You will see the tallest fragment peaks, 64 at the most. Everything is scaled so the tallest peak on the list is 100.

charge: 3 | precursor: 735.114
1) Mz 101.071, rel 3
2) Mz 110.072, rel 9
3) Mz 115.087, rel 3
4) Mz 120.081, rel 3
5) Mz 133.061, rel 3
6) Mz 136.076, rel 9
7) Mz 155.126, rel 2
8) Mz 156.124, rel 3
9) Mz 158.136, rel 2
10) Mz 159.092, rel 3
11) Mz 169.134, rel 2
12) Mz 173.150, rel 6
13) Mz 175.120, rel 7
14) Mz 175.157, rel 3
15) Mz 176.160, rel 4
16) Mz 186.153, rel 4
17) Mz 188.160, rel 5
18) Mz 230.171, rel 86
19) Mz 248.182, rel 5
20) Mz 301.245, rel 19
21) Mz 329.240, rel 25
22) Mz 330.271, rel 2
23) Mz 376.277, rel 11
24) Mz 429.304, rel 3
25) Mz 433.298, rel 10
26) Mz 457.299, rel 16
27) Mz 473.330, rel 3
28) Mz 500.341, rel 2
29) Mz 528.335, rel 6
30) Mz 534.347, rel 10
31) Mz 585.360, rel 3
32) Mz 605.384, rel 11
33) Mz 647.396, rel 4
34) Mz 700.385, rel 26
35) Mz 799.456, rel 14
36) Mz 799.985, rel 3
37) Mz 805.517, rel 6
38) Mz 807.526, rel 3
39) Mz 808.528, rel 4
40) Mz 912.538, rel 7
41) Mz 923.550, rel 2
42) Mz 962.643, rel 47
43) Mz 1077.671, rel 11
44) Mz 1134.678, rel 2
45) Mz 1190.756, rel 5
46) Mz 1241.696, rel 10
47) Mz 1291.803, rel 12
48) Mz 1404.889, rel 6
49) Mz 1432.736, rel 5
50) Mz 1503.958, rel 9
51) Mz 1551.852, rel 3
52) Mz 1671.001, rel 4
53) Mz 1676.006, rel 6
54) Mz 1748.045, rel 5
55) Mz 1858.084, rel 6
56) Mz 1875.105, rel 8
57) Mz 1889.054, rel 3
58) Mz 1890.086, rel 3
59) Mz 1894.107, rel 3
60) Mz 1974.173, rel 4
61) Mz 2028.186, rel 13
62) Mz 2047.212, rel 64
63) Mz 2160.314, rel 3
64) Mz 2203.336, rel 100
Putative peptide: (+229.16)-VQAGDVITIDK(+229.16)ATGK(+229.16) - 99%
Modified residues: a TMT 6/10/11-plex tag on the N-terminus, a TMT 6/10/11-plex tag on K11 and a TMT 6/10/11-plex tag on K15
Monoisotopic mass: 2202.3192 Da
Intensity explained: 69%
Backbone bonds with an ion: 14 of 14
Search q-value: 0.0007
Protein's organism: Homo sapiens
Stretches of unproven order: none
Assigned peaks: {"101.07": "immonium Q", "230.17": "tag ion", "301.25": "a1", "329.24": "b1", "376.28": "y1", "429.30": "a2", "433.30": "y2", "457.30": "b2", "500.34": "a3", "528.34": "b3", "534.35": "y3", "585.36": "b4", "605.38": "y4", "700.39": "b5", "799.46": "b6", "799.99": "b11²⁺", "912.54": "b7", "962.64": "y5", "1077.67": "y6", "1190.76": "y7", "1241.70": "b10", "1291.80": "y8", "1404.89": "y9", "1503.96": "y10", "1676.01": "y12", "1858.08": "y14-NH3", "1875.11": "y14", "2203.34": "p"}

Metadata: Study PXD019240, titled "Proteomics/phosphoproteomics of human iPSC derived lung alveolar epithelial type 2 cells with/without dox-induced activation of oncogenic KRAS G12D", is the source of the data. The origin of the sample is Homo sapiens. The sample: strain: iPSC line with NKX2-1 GFP and SFTPC tdTomato reporters; material: iPSC-derived alveolar epithelial type 2 cells; genotype: doxycycline-inducible KRAS G12D in AAVS1; extract: whole proteome; tmt mix: doxycycline vs vehicle. The digestion used trypsin. Mass spectrometer: Q Exactive HF-X. Where isotope peaks gave a fragment's charge, it was converted to its singly charged m/z.